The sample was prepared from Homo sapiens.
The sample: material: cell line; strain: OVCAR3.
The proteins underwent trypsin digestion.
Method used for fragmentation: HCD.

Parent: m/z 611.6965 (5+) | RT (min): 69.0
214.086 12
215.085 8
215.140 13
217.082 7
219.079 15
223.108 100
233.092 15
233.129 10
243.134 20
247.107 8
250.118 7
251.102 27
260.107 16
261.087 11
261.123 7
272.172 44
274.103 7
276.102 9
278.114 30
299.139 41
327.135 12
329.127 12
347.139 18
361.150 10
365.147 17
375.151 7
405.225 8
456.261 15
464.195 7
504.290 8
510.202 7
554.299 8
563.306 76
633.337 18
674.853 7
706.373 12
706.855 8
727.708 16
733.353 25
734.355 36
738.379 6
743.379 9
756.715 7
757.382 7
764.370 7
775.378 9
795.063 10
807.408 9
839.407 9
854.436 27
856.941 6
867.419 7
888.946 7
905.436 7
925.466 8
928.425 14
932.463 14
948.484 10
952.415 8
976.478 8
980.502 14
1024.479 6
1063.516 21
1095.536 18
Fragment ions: 272.17 is y2 | 633.34 is y12^2+ | 347.14 is b4 | 365.15 is int YNS | 727.71 is y20^3+ | 260.11 is b3 | 456.26 is y4 | 928.43 is b26^3+ | 932.46 is y25^3+ | 329.13 is b4-H2O | 948.48 is y17-H2O^2+ | 276.10 is int GMS | 775.38 is y14^2+ | 839.41 is y15^2+ | 554.30 is y10^2+ | 405.23 is int PGLH | 706.86 is y13^2+ | 504.29 is int PGLHV | 764.37 is precursor^4+ | 674.85 is y13-CH4SO^2+ | 510.20 is b5 | 888.95 is y16^2+ | 756.72 is y21^3+
Best match: AGMSYYNSPGLHVQHM[+15.9949]GTSHGITRPSPR - fairly high, 90%
Molecular formula: C130H200N42O40S2
Calculated mass: 3053.4348 Da
Matched intensity: 29%
Backbone bonds with an ion: 13 of 27
Protein: Coiled-coil domain-containing protein 6 (CCDC6, Q16204)
Residues: 388-415
Species: Homo sapiens
Observed mass: 3053.446 Da